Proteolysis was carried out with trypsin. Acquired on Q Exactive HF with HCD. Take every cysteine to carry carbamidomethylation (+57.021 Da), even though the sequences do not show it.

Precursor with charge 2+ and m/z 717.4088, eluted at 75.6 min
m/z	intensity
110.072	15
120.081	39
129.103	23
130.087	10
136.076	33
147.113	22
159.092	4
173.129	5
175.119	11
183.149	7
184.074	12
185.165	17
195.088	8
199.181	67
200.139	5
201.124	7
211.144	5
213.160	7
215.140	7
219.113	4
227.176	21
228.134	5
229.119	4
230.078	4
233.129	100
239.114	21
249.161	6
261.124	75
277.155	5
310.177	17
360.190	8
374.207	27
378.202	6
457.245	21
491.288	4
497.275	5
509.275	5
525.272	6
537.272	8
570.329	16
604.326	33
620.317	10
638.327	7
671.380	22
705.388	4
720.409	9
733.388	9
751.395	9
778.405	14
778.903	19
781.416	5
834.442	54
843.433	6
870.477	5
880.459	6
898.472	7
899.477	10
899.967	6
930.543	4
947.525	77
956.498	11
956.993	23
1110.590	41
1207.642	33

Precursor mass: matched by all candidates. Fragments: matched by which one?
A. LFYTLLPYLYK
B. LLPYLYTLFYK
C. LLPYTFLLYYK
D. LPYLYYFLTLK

B - LLPYLYTLFYK.

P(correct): 0.99
Ions assigned: 233.13 = int. PY-CO, 947.53 = y7, 261.12 = int. PY, 199.18 = a2, 834.44 = y6, 1110.59 = y8, 120.08 = imm F, 1207.64 = y9, 604.33 = y9(2+), 136.08 = imm Y, 374.21 = int. LPY, 129.10 = y1-H2O, 671.38 = y5, 147.11 = y1, 227.18 = b2, 457.25 = y3, 310.18 = y2, 570.33 = y4, 130.09 = y1-NH3, 537.27 = int. PYLY, 360.19 = int. LYT-H2O, 183.15 = int. LP-CO, 215.14 = int. TL, 249.16 = int. YL-CO, 378.20 = int. LYT, 525.27 = int. YTLF, 211.14 = int. LP, 277.16 = int. YL, 491.29 = int. LYTL